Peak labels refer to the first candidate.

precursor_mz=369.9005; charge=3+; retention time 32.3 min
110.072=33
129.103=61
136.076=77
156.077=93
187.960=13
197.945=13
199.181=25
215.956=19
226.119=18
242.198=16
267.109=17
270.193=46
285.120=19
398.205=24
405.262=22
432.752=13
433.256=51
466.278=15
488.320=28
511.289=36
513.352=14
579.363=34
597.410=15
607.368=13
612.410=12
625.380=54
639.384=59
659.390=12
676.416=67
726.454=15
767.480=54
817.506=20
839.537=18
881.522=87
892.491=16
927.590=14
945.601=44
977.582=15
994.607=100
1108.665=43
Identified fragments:
156.077,y1
285.120,y2
398.205,y3
511.289,y4
639.384,y5
767.480,y6
881.522,y7
994.607,y8
597.410,b5
267.109,y2-18
432.752,y7-17^2
977.582,y8-17
199.181,a2
110.072,imm. H
ID: ILNKKLLEH (high, 99%)
PTMs: none | Formula: C51H90N14O13 | Calculated mass: 1106.6812 Da | Precursor mass error: -1.4 ppm | Matched intensity: 44% | Cleavages seen: 8 of 8 | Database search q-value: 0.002 | Source protein: Microtubule cross-linking factor 1 (MTCL1, Q9Y4B5) | Stretches of unproven order: none

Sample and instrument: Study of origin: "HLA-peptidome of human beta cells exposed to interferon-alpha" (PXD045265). Organism: Homo sapiens. Recorded for this sample: strain: ECN90 beta-cell line; material: pancreatic beta cells; treatment: interferon-alpha; fraction: odd HPLC fractions pool. The workflow contained no protease digestion step. Spectra were acquired on Q Exactive HF.